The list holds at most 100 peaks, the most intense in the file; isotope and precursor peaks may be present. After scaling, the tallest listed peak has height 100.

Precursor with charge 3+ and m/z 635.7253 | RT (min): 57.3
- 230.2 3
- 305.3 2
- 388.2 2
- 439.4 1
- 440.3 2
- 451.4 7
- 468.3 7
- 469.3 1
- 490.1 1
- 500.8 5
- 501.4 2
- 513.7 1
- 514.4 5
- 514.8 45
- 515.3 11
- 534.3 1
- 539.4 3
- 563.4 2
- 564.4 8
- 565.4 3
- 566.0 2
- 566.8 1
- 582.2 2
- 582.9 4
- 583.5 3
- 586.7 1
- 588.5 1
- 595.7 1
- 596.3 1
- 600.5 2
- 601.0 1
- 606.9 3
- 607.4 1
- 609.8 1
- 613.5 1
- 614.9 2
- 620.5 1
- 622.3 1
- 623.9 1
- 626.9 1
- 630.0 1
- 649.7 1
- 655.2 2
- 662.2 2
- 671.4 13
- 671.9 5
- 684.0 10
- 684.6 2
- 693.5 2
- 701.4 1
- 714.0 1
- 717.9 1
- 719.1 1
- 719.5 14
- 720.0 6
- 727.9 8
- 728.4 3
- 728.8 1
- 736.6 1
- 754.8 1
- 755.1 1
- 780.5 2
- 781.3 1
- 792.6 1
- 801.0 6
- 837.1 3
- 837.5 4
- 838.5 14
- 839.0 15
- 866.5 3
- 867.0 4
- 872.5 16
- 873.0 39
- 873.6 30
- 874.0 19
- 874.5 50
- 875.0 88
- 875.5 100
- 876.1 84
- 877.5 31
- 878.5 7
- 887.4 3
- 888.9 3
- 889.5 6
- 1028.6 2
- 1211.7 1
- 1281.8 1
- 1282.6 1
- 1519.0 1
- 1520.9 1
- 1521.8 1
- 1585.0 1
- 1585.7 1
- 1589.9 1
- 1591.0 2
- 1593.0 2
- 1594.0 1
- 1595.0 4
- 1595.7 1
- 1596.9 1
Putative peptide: [TMTpro]-YAGK[TMTpro]PSELK[TMTpro]
Confidence: almost certain, 99%
Molecular formula: C69[13C]21H148N14[15N]6O23 | Calculated monoisotopic mass: 1904.1553 Da | Intensity explained: 19% | Measured neutral mass: 1904.154 Da | Order not shown by the fragments: G3-K4
Labelled peaks:
- 451.4: y1
- 468.3: b1
- 469.3: b1 13C
- 514.8: b4(2+)
- 539.4: b2
- 563.4: b5(2+)
- 564.4: y2
- 565.4: y2 13C
- 606.9: b6(2+)
- 671.4: b7(2+)
- 684.0: y7(2+)
- 727.9: b8(2+)
- 877.5: y5
- 878.5: y5 13C
- 1028.6: b4

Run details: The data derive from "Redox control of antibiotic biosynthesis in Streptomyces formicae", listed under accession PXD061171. Material from Streptomyces formicae was analysed. Proteins were digested with trypsin. How were the spectra acquired? On Orbitrap Eclipse, using CID. Fragment m/z values are accurate only to about 0.5.